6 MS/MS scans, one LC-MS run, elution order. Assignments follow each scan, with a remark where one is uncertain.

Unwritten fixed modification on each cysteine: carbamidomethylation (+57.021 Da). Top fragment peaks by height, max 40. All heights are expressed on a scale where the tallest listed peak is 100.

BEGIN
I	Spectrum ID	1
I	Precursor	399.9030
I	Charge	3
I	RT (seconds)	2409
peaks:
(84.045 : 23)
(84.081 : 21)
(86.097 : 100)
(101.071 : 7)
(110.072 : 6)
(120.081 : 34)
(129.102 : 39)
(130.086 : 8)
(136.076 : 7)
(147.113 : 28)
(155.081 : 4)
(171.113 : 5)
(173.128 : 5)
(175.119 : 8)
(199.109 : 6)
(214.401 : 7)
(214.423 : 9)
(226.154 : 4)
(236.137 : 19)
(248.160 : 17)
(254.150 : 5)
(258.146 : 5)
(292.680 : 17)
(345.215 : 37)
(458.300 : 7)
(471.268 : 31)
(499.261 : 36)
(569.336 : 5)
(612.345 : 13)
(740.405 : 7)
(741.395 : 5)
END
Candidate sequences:
* ADRGVIQLPTK: 98%
Fragment annotation: 84.045 = imm(Q-NH3) | 84.081 = imm(K-NH3) | 86.097 = imm(L/I) | 101.071 = imm(Q) | 129.102 = y1-H2O | 130.086 = y1-NH3 | 147.113 = y1 | 171.113 = internal PT-CO | 199.109 = internal PT | 248.160 = y2 | 345.215 = y3 | 458.300 = y4 | 471.268 = a5 | 499.261 = b5 | 569.336 = y5-NH3 | 612.345 = b6 | 740.405 = b7

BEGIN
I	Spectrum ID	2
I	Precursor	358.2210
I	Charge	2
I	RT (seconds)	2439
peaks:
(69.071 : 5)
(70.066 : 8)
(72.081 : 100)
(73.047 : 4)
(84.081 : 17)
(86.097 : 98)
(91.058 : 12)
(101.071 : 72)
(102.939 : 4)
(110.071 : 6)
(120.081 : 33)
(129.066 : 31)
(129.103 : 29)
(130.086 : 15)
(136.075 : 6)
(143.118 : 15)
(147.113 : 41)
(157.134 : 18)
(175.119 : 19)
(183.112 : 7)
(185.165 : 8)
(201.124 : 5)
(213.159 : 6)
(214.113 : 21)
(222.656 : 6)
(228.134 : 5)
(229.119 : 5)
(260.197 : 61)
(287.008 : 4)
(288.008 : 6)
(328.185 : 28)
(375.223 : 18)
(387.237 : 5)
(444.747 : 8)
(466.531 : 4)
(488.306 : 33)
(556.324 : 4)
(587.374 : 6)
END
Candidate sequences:
* GAVLDIK: 85%
* something unlisted: 15%
Fragment annotation: 72.081 = imm(V) | 84.081 = imm(K-NH3) | 86.097 = imm(L/I) | 101.071 = a2 | 129.066 = b2 | 129.103 = y1-H2O | 130.086 = y1-NH3 | 147.113 = y1 | 185.165 = internal VL-CO | 201.124 = internal LD-CO | 213.159 = internal VL | 228.134 = b3 | 229.119 = internal LD | 260.197 = y2 | 328.185 = internal VLD | 375.223 = y3 | 488.306 = y4 | 587.374 = y5

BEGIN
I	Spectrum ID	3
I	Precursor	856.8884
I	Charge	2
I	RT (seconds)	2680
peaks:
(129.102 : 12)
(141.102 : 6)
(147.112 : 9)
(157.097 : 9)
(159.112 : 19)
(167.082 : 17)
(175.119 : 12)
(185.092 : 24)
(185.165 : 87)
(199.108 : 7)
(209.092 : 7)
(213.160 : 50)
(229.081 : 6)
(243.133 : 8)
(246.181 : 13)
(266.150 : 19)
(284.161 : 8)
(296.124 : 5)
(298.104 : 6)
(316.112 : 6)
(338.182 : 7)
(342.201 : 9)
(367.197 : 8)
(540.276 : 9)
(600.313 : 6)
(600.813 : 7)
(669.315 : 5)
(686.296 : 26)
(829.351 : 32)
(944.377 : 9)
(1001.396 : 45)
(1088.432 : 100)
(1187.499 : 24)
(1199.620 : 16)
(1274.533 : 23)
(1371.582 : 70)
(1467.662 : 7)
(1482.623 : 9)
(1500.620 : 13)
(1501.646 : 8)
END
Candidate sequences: unknown

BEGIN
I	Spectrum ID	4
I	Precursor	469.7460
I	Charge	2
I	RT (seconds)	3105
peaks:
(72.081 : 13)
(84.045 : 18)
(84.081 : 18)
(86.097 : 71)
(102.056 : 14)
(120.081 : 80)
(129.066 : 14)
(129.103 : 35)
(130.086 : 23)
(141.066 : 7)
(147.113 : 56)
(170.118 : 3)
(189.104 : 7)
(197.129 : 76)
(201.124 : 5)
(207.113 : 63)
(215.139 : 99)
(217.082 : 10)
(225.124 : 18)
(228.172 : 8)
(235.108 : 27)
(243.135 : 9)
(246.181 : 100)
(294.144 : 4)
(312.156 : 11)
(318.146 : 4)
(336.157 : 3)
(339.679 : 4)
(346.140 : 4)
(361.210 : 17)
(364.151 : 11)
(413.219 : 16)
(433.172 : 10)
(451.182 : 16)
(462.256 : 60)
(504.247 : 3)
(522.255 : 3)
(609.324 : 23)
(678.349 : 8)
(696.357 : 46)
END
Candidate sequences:
* ELSFTDVK: 98%
Fragment annotation: 72.081 = imm(V) | 84.045 = imm(E-H2O) | 84.081 = imm(K-NH3) | 86.097 = imm(L/I) | 102.056 = a1 | 120.081 = imm(F) | 129.103 = y1-H2O | 130.086 = y1-NH3 | 147.113 = y1 | 201.124 = internal LS | 207.113 = internal SF-CO | 215.139 = a2 | 217.082 = internal TD | 225.124 = b2-H2O | 228.172 = y2-H2O | 235.108 = internal SF | 243.135 = b2 | 246.181 = y2 | 312.156 = b3-H2O | 318.146 = internal SFT-H2O | 336.157 = internal SFT | 339.679 = y6-H2O++ | 346.140 = internal FTD-H2O | 361.210 = y3 | 364.151 = internal FTD | 451.182 = internal SFTD | 462.256 = y4 | 609.324 = y5 | 678.349 = y6-H2O | 696.357 = y6

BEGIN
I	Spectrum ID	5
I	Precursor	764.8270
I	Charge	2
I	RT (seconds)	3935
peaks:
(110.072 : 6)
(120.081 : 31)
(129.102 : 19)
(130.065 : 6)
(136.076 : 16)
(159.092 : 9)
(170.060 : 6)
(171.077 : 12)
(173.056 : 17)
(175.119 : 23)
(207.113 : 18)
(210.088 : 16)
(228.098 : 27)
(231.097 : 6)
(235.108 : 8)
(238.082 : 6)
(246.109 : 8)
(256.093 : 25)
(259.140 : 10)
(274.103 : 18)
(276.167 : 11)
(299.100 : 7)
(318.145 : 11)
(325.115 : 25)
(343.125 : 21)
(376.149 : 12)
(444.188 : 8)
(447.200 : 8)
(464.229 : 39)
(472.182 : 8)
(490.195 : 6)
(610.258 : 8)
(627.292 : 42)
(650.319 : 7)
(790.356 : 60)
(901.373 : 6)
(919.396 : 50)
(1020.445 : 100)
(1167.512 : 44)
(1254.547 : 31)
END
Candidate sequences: not identified
A peptide near this m/z would explain some peaks: DGTSFTEYYGMTR [z=2] - 173.056 = b2 | 175.119 = y1 | 274.103 = b3 | 276.167 = y2 | 464.229 = y4 | 627.292 = y5 | 790.356 = y6 | 919.396 = y7 | 1020.445 = y8 | 1167.512 = y9 | 1254.547 = y10

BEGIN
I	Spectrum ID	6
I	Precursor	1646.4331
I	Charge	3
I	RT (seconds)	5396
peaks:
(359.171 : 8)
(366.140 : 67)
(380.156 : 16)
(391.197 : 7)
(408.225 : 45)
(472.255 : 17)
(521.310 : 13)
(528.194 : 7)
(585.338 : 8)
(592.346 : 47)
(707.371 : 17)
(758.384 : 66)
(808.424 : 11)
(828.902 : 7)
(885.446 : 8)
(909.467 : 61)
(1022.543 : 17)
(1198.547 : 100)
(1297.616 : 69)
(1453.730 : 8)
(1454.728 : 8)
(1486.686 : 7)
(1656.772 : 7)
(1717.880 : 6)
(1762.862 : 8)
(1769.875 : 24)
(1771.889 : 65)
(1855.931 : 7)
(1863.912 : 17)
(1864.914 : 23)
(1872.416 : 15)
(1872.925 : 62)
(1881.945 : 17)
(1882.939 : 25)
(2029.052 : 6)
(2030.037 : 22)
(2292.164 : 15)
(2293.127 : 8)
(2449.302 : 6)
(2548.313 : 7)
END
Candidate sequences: no confident match

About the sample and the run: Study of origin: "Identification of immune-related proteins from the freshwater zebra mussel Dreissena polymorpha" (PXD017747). organism=Dreissena polymorpha. Peptides were produced with trypsin as the protease. Spectra were acquired on Q Exactive HF.